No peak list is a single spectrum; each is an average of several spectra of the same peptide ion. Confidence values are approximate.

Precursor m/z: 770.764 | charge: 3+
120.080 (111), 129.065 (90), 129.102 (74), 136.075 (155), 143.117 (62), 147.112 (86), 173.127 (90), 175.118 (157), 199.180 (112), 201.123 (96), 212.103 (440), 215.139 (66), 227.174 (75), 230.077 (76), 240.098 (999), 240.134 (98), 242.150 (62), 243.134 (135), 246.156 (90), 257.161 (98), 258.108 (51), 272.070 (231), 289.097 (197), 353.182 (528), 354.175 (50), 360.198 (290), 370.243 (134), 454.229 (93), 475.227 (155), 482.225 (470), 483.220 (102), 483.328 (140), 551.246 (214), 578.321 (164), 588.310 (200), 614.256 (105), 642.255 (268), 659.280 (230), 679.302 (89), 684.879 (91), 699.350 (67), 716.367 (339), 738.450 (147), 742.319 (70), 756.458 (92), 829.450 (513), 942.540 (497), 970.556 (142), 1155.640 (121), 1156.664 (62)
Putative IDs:
1. NKILTATVDNANILLQIDNAR, good
Elemental formula: C99H172N30O33
Bond coverage: 8 of 20
From protein: Keratin, type I cytoskeletal 17 (KRT17, Q04695)
Position in protein: 143-163
Protein's organism: Homo sapiens
Peaks accounted for: 175.118 y1; 246.156 y2; 360.198 y3; 475.227 y4; 588.310 y5; 684.879 b13++; 699.350 y6-NH3; 716.367 y6; 829.450 y7; 942.540 y8; 1155.640 p++

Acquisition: The sample analysed here came from Homo sapiens. Ion dissociation was performed by HCD.